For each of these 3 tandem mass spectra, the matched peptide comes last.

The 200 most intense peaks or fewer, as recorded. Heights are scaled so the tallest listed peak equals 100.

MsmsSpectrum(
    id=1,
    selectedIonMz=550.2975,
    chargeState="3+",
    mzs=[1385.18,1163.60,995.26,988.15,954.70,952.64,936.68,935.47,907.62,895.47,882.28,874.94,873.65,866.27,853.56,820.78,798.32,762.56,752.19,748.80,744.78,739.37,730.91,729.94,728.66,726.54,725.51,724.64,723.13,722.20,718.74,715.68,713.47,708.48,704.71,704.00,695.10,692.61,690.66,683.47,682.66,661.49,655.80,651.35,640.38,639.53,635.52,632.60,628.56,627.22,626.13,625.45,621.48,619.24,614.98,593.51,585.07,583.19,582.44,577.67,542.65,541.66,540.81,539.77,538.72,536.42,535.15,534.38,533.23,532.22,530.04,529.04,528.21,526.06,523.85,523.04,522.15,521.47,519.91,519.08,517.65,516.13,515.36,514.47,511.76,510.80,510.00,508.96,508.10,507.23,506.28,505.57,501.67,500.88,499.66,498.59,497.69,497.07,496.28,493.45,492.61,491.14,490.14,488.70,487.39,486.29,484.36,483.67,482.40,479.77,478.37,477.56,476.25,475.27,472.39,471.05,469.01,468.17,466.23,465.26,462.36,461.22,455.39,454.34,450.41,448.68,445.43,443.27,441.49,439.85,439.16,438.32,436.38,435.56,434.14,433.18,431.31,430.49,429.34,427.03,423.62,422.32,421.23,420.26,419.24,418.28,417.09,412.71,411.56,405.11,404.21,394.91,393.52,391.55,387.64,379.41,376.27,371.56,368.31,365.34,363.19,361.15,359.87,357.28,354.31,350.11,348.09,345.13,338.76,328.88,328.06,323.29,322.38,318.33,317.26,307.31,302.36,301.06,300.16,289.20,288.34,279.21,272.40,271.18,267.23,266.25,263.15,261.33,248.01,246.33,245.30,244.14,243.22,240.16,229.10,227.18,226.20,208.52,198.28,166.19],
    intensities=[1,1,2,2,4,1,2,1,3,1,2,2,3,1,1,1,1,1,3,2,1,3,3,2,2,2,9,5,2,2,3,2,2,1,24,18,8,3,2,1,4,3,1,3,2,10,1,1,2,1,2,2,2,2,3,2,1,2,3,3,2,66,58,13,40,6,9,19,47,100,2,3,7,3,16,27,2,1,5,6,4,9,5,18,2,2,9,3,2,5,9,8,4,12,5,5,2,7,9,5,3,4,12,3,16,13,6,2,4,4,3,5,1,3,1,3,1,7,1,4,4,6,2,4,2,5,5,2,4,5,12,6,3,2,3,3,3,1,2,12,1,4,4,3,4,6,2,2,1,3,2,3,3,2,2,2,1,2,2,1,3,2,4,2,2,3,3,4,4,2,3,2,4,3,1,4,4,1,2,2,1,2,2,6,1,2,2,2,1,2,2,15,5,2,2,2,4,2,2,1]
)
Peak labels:
y2	244.14
y5	628.56
y11^2	582.44
b2	243.22
b4	486.29
y12^2 or b12^2	639.53
y6 or b7	725.51
Possible sequences:
1) NKENAPAAKPQQQPK	90%

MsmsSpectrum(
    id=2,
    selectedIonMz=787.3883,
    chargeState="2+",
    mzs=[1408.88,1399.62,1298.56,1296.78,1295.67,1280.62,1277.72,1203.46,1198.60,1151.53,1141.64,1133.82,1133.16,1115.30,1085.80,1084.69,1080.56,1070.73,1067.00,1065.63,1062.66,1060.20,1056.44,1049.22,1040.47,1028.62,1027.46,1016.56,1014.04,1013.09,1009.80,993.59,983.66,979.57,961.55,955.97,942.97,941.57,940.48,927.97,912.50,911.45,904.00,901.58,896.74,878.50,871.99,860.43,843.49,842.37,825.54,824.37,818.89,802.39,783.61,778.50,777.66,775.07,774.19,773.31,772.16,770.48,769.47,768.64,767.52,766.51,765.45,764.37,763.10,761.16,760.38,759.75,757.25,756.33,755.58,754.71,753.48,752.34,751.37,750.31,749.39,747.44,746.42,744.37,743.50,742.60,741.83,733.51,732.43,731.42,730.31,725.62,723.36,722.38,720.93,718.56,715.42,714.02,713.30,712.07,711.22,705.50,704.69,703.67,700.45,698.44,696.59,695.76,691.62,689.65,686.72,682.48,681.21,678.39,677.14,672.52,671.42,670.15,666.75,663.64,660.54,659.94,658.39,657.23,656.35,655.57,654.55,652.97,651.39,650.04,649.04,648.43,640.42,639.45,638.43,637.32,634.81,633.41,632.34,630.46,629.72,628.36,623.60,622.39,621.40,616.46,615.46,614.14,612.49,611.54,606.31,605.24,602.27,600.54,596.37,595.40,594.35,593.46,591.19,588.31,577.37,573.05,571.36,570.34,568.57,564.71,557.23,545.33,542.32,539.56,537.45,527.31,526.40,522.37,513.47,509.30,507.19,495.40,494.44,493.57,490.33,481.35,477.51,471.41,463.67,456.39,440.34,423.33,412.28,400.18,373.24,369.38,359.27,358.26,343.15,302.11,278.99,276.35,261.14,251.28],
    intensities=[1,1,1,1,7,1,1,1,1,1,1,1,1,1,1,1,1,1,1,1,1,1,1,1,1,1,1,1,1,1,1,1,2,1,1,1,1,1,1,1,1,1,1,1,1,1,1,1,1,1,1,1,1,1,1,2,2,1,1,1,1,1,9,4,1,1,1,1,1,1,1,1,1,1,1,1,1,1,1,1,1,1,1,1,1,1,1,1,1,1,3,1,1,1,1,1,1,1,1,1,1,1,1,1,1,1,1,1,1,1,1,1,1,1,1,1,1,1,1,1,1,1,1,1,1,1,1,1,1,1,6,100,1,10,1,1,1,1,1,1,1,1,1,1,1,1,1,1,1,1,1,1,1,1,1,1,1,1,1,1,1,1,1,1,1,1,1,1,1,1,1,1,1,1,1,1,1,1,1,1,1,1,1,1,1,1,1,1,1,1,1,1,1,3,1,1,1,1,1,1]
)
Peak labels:
y9	983.66
y13	1295.67
y13^2	648.43
y13-18^2	639.45
b3-18	358.26
b3-18 isotope	359.27
y13 isotope	1296.78
Possible sequences:
1) FMPGGTSLSTTAFTR	90%

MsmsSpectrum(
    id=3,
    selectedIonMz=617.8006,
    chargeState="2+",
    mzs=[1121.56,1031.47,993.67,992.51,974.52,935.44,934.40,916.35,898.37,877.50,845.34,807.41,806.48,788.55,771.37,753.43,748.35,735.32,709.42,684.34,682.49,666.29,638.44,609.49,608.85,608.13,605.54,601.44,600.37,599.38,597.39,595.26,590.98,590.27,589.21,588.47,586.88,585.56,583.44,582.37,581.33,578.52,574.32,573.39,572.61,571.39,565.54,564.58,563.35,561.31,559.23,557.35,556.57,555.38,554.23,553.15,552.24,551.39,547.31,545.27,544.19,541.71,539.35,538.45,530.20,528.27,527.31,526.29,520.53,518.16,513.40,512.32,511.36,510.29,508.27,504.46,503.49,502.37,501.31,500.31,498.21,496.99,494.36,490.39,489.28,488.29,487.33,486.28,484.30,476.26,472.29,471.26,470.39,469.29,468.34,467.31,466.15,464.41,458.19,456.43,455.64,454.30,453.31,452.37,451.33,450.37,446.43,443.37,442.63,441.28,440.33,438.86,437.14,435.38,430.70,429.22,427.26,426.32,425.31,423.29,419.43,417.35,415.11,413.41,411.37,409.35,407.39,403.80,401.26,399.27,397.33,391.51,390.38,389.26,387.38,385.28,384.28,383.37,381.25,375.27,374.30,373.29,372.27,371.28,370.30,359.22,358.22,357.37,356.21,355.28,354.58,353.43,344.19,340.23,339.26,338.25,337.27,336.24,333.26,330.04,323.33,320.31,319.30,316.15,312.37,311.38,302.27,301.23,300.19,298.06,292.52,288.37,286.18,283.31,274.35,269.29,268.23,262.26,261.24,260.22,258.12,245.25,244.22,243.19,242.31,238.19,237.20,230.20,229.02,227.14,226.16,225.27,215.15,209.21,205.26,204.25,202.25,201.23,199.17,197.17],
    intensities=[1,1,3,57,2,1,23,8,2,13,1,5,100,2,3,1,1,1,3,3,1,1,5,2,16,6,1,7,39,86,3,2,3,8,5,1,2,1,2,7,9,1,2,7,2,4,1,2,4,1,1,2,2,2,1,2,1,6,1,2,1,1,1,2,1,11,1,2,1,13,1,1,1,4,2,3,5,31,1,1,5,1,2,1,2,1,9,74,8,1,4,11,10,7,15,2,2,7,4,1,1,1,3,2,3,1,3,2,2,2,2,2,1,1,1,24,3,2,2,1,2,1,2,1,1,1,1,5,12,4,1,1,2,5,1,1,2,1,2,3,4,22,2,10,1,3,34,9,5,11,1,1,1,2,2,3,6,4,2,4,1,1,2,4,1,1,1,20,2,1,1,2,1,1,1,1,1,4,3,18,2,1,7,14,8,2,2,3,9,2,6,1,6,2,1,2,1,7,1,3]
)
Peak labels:
y3	301.23
y4	464.41
y5	551.39
y6	638.44
y7	709.42
y7^2	355.28
y8	806.48
y9	877.50
y10	992.51
b2	243.19
b3	358.22
b4	429.22
b6	597.39
b7	684.34
b8	771.37
b9	934.40
b9-18	916.35
a2	215.15
a4	401.26
a5	498.21
parent-18^2	608.85
b3 isotope	359.22
y5 isotope	552.24
y8 isotope	807.41
b9 isotope	935.44
y10 isotope	993.67
Possible sequences:
1) LEDAPASSYPGK	99%

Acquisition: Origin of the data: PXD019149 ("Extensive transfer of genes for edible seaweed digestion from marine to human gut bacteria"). Source species: Bacteroides thetaiotaomicron. Enzyme: trypsin. Instrument = LTQ Orbitrap Classic. Fragment tolerance: 0.5 m/z.